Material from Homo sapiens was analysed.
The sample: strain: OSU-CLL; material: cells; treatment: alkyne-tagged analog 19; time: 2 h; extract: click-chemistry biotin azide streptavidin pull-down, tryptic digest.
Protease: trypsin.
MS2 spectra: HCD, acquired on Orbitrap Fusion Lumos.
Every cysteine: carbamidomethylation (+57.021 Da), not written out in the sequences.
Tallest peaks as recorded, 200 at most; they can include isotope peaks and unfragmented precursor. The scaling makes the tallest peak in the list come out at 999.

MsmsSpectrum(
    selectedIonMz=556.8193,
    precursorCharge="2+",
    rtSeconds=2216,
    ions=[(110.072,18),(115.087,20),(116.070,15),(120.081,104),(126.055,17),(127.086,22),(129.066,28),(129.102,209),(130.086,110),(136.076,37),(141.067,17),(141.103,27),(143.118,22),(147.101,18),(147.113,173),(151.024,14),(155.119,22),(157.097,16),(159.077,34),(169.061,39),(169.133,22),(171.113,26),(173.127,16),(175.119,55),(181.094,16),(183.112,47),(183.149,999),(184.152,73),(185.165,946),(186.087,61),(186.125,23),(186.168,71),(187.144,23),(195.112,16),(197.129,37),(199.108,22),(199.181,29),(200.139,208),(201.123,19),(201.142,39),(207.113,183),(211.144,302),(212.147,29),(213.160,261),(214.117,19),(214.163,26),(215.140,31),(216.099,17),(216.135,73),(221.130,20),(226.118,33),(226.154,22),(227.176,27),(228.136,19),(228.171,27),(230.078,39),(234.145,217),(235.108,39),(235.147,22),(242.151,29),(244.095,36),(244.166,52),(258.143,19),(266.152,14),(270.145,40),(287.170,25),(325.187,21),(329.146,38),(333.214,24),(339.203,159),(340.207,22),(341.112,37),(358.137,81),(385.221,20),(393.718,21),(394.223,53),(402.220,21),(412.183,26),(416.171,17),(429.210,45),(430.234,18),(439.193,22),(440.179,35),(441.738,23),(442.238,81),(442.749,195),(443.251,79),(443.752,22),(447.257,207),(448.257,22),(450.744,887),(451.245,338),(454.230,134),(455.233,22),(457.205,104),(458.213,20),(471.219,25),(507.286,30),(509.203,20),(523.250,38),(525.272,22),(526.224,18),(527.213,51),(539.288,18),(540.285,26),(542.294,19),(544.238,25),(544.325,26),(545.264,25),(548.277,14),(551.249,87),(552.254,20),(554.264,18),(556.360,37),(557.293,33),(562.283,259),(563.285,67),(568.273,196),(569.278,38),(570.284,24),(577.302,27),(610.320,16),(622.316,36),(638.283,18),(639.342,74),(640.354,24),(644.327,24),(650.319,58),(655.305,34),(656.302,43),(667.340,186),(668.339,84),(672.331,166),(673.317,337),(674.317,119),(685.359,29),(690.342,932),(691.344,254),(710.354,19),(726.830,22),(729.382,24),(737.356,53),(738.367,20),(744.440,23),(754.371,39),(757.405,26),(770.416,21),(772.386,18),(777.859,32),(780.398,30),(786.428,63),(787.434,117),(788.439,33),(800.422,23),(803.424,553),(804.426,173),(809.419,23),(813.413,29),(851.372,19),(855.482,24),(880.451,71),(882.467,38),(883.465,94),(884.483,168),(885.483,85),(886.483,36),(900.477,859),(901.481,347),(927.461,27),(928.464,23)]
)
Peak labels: [(147.11, "y1+"), (234.15, "y2+"), (333.21, "y3+"), (447.26, "y4+"), (562.28, "y5+"), (690.34, "y6+"), (803.42, "y7+"), (402.22, "y7++"), (900.48, "y8+"), (450.74, "y8++"), (507.29, "y9++"), (213.16, "b2+"), (129.10, "y1-H2O+"), (130.09, "y1-NH3+"), (216.14, "y2-H2O+"), (430.23, "y4-NH3+"), (672.33, "y6-H2O+"), (673.32, "y6-NH3+"), (882.47, "y8-H2O+"), (441.74, "y8-H2O++"), (185.17, "a2+"), (183.15, "int(LP-CO)"), (186.13, "int(NV-CO)"), (211.14, "int(LP)"), (214.12, "int(NV)"), (216.10, "int(QD-CO)"), (230.08, "int(DN)"), (242.15, "int(IQ)"), (244.10, "int(QD)"), (329.15, "int(DNV)"), (339.20, "int(PIQ)"), (358.14, "int(QDN)"), (454.23, "int(PIQD)"), (457.21, "int(QDNV)"), (471.22, "int(IQDN)"), (568.27, "int(PIQDN)"), (667.34, "int(PIQDNV)"), (184.15, "int(LP-CO) iso1"), (186.17, "a2+ iso1"), (212.15, "int(LP) iso1"), (214.16, "b2+ iso1"), (235.15, "y2+ iso1"), (340.21, "int(PIQ) iso1"), (448.26, "y4+ iso1"), (451.25, "y8++ iso1"), (455.23, "int(PIQD) iso1"), (563.29, "y5+ iso1"), (569.28, "int(PIQDN) iso1"), (570.28, "int(PIQDN) iso2"), (668.34, "int(PIQDNV) iso1"), (674.32, "y6-NH3+ iso1"), (691.34, "y6+ iso1"), (804.43, "y7+ iso1"), (901.48, "y8+ iso1")]
Suggested sequence: VLPIQDNVSK [0.99]
Modified residues: none
Chemical formula: C49H85N13O16
Precursor error: +0.3 ppm
Explained intensity: 70%
Bonds covered: 9 of 9
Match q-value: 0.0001
Protein match: Protein FAM114A2 (FAM114A2, Q9NRY5)
Position in protein: 66-75
Organism: Homo sapiens
Precursor neutral mass: 1111.624 Da
Order not fixed by the main ion series: none